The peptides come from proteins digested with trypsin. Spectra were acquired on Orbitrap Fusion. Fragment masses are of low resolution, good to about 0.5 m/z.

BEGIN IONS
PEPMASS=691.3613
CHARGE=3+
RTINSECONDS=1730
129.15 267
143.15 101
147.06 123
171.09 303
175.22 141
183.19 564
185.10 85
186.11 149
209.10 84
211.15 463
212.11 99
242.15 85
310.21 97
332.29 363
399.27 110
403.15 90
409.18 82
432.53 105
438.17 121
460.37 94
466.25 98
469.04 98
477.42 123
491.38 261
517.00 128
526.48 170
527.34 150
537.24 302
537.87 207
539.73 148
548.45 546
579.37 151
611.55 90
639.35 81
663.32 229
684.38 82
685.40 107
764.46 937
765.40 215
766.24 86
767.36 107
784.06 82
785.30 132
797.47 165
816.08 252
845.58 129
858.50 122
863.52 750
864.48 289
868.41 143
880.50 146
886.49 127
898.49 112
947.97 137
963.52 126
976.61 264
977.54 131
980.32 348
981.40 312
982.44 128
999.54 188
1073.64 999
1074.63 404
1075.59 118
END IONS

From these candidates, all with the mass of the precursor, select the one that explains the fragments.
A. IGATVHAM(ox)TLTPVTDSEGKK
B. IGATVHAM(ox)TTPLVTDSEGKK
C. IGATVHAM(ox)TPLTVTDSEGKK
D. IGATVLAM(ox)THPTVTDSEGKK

B, i.e. IGATVHAM(ox)TTPLVTDSEGKK.

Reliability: confident, 99%
Labelled peaks: y1-H2O 129.15 | a2 143.15 | y1 147.06 | b2 171.09 | b3 242.15 | y3 332.29 | b8 2+ 399.27 | y8 2+ 432.53 | b10-H2O 2+ 491.38 | y10 2+ 537.24 | y5 548.45 | b6 579.37 | y6 663.32 | parent-H2O 3+ 685.40 | y7 764.46 | y7 isotope 765.40 | b8 797.47 | y15 2+ 816.08 | y8 863.52 | y8 isotope 864.48 | b9-H2O 880.50 | b9 898.49 | b19 2+ 963.52 | y9 976.61 | y9 isotope 977.54 | y19 2+ 980.32 | b10 999.54 | y10 1073.64 | y10 isotope 1074.63